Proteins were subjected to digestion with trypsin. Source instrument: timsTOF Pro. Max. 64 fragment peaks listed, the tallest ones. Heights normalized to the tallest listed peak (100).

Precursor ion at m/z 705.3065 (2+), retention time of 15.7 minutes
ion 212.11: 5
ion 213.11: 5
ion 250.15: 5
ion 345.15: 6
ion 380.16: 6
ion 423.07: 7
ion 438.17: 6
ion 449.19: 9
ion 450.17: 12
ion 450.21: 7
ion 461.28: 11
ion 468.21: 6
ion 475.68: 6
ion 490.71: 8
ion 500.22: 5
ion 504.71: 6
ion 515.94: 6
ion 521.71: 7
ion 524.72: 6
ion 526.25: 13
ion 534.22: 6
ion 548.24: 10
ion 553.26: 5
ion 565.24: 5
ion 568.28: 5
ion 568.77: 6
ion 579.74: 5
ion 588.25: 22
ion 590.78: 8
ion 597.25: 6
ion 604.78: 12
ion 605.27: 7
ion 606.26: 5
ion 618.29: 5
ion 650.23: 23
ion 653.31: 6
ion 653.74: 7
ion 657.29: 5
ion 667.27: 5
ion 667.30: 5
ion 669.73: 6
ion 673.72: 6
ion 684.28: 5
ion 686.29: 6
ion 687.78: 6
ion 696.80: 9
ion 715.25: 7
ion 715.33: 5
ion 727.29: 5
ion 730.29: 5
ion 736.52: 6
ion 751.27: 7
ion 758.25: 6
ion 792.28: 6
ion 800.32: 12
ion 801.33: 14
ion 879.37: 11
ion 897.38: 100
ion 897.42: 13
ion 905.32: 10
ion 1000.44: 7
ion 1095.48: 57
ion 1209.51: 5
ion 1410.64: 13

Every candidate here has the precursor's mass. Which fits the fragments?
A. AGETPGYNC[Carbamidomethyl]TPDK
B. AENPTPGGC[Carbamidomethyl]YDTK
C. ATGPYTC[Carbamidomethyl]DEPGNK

AENPTPGGC[Carbamidomethyl]YDTK, listed as B. Tally of matched b and y ions: 2 for A, 10 for B and 0 for C.

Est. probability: 0.99
Peak annotations:
mz,ion
449.19,y8(2+)
490.71,y9-18(2+)
526.25,y4
548.24,y10(2+)
605.27,y11(2+)
650.23,internal-PGGC[Carbamidomethyl]YD
667.30,b7
686.29,y5
696.80,prec-17(2+)
800.32,y7
879.37,y8-18
897.38,y8
1095.48,y10
1209.51,y11